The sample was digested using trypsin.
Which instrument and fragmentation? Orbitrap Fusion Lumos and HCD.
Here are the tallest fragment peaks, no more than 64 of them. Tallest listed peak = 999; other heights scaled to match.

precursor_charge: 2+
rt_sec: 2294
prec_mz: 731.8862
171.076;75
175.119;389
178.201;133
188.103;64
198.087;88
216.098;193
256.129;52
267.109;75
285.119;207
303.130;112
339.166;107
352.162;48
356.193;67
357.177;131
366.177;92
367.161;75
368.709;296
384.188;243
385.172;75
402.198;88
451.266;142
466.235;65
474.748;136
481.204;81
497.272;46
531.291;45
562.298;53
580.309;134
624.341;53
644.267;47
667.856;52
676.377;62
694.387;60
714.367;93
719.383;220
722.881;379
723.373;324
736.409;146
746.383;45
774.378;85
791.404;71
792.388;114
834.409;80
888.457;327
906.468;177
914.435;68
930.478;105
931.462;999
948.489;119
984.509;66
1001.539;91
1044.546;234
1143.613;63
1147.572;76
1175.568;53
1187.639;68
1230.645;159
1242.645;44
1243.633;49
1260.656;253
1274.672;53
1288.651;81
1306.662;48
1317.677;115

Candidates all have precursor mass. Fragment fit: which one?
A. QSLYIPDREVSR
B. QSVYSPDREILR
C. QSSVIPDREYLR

Final answer: C, QSSVIPDREYLR.

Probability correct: 99%
Fragment matches: y1 +R (175.119), y3 +YL (451.266), y4 +E (580.309), y5 +R (736.409), y7 +PD (948.489), y7 2+ (474.748), y8 2+ +I (531.291), y10 2+ +SV (624.341), y11 2+ +S (667.856), b2 +QS (216.098), b3 +S (303.130), b4 +V (402.198), b10 (1175.568), b11 +L (1288.651), y4-H2O (562.298), y5-NH3 (719.383), y6-NH3 (834.409), y7-H2O (930.478), y7-NH3 (931.462), y7-NH3 2+ (466.235), y8-NH3 (1044.546), y9-NH3 (1143.613), y10-NH3 (1230.645), y11-NH3 (1317.677), b2-H2O (198.087), b3-H2O (285.119), b4-H2O (384.188), b4-NH3 (385.172), b5-H2O (497.272), a2 (188.103), a10 (1147.572), a11 (1260.656), prec-H2O 2+ (722.881), prec-NH3 2+ (723.373), int. PDREYL (774.378)